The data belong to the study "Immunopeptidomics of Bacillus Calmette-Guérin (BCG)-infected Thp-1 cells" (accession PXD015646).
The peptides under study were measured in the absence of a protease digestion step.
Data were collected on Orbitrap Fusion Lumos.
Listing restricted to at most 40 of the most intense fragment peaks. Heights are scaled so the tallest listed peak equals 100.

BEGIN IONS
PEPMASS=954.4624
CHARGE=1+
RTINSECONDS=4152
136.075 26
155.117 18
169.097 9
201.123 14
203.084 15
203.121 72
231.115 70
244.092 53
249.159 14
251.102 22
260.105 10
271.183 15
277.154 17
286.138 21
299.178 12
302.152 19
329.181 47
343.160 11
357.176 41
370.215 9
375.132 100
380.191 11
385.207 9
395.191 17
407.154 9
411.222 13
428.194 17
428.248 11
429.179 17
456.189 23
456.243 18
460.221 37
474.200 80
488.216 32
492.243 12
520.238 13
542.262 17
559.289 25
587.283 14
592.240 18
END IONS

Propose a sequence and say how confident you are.
VMAGDIYSV
Conf.: 0.99

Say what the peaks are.
231.12 b2
302.15 b3
474.20 b5
587.28 b6
456.19 b5-H2O
203.12 a2
559.29 a6
244.09 internal-AGD
260.11 internal-MAG
286.14 internal-GDI
357.18 internal-AGDI
375.13 internal-MAGD
136.08 immonium Y

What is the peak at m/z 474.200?
What appears at m/z 474.200 is b5, namely the first 5 residues (VMAGD), charge 1+.